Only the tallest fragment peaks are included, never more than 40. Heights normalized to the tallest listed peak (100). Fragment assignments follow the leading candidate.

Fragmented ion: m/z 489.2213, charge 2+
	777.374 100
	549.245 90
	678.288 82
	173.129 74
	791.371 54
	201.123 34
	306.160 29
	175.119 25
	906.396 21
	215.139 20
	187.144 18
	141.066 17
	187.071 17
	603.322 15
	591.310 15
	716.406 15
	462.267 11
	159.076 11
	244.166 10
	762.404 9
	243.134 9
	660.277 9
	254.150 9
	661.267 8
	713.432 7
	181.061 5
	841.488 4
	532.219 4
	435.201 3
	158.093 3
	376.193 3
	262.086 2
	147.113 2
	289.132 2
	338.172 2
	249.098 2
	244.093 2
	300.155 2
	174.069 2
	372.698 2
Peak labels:
y1-NH3: 158.093
a2: 159.076
y1: 175.119
b2: 187.071
internal-LE-CO: 215.139
internal-LE: 243.134
internal-EN: 244.093
y2-NH3: 289.132
b3: 300.155
y2: 306.160
y3: 435.201
y4-NH3: 532.219
y4: 549.245
y5-H2O: 660.277
y5-NH3: 661.267
y5: 678.288
y6: 791.371
y7: 906.396
Possible identities:
* ADLENEMR 99%
PTMs: none | Explained intensity: 52% | Backbone bonds with an ion: 7 of 7 | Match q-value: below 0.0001 | Protein match: GTP-binding protein 4 (Gtpbp4, Q99ME9) | Protein positions: 518-525 | Species: Mus musculus | Precursor neutral mass: 976.428 Da

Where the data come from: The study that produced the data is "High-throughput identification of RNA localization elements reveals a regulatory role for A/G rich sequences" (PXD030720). Species of origin: Mus musculus. Experimental condition: material: RNA pull-down eluate from differentiated neuronal cell lysate; extract: desthiobiotinylated RNA affinity purification. The digest was prepared with trypsin. The instrument was Q Exactive HF. The peak lists were processed by MaxQuant, which moves fragments of known charge to their 1+ m/z.